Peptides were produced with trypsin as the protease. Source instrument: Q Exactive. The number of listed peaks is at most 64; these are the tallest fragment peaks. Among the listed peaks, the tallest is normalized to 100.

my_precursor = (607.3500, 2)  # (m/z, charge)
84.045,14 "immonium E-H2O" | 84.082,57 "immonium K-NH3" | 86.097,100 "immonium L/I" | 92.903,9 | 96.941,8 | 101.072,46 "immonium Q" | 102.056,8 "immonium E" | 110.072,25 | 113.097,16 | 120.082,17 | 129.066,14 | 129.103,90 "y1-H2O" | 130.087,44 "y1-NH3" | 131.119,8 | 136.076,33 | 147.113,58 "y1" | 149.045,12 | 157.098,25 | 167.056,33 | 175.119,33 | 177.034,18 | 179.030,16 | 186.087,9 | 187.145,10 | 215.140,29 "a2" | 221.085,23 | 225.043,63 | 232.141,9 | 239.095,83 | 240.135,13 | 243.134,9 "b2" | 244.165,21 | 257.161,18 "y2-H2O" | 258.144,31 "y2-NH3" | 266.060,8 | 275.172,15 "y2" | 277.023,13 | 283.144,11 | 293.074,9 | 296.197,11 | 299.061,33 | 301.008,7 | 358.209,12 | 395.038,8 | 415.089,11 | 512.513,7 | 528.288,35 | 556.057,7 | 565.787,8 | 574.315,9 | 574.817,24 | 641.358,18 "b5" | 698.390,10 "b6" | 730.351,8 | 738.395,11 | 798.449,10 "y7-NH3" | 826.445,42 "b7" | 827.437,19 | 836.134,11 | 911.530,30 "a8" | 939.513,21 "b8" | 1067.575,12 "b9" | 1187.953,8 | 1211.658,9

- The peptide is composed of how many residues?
  Residues: 10.

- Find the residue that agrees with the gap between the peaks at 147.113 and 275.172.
  Peak-to-peak difference 128.059; matches glutamine (Q), residue mass 128.059.

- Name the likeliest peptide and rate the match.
    LERLEGQLQK (confidence 0.99)

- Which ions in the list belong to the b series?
  b2, b5, b6, b7, b8 and b9.